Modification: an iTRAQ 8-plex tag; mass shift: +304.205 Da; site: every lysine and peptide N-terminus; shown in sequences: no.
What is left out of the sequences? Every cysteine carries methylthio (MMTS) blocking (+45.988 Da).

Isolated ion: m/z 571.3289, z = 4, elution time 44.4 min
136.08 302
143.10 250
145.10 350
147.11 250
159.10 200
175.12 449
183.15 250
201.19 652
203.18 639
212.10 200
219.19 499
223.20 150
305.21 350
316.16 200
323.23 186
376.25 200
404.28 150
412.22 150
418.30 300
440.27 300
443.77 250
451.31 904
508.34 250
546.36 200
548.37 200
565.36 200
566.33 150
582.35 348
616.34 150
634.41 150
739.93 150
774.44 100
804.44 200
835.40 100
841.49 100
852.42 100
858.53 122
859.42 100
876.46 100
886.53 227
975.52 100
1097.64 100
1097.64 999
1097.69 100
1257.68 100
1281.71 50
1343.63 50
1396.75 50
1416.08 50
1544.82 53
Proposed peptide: RTPVQPNPIVYMMK (0.90)
Modified residues: only the fixed ones | Calculated mass: 2281.2900 Da | Error: -1.5 ppm | Intensity explained: 23% | Source protein: NADH dehydrogenase [ubiquinone] 1 beta subcomplex subunit 10 (NDUFB10, O96000) | Protein positions: 16-29 | Neutral mass: 2281.286 Da | Stretches of unproven order: R1-Q5, P6-N7, P8-I9, Y11-M12
Annotated peaks: 305.21 intact tag; 443.77 b5^2; 451.31 y1; 582.35 y2; 858.53 a5; 859.42 y4-17; 876.46 y4; 886.53 b5; 975.52 y5; 1097.64 b7; 1396.75 y9

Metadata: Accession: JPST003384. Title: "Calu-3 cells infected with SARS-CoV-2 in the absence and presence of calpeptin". This sample is of Homo sapiens origin. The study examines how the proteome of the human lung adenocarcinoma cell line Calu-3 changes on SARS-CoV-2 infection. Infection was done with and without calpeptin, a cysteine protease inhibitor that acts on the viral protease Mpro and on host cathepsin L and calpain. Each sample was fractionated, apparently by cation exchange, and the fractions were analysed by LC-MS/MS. Sample conditions: strain: Calu-3; material: cells. For digestion, trypsin was used. For these measurements the instrument was TripleTOF 5600.